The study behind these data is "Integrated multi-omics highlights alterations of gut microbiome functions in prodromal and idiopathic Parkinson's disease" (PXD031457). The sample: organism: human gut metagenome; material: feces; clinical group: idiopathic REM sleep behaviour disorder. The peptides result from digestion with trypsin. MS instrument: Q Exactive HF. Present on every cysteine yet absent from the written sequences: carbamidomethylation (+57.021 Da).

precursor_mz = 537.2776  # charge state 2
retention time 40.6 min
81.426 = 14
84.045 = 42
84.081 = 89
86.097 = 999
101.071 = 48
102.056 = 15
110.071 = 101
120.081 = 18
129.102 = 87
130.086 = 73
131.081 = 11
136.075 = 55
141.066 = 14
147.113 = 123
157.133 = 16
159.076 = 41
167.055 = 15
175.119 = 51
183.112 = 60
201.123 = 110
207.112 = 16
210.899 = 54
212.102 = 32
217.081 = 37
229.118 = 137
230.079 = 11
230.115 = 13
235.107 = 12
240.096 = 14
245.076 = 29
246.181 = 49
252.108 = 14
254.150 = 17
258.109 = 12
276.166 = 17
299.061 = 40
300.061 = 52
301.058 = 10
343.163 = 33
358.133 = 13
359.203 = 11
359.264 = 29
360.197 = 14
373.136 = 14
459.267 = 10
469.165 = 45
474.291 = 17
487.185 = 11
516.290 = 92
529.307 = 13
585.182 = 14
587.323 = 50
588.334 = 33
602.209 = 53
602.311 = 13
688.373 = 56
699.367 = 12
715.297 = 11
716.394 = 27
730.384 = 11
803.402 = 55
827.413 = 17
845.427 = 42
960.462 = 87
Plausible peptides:
- IDEQNDIVK | 0.99
Mods: none | Formula: C45H76N12O18 | Theoretical neutral mass: 1072.5401 Da | Precursor mass error: +0.6 ppm | Bond coverage: 8 of 8 | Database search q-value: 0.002 | Stretches of unproven order: none
Fragment ions: 86.097 (L/I immonium); 229.118 (b_2); 147.113 (y_1); 201.123 (a_2); 84.081 (K-NH3 immonium); 960.462 (y_8); 129.102 (y_1-H2O); 130.086 (y_1-NH3); 246.181 (y_2); 101.071 (Q immonium); 84.045 (E-H2O immonium); 217.081 (internal-DE-CO); 588.334 (y_5); 343.163 (internal-NDI); 359.264 (y_3); 245.076 (internal-DE); 716.394 (y_6); 474.291 (y_4); 102.056 (E immonium); 240.096 (internal-EQ-H2O); 373.136 (internal-DEQ); 358.133 (internal-QND); 230.115 (internal-EQ-CO); 699.367 (y_6-NH3); 258.109 (internal-EQ); 230.079 (internal-ND)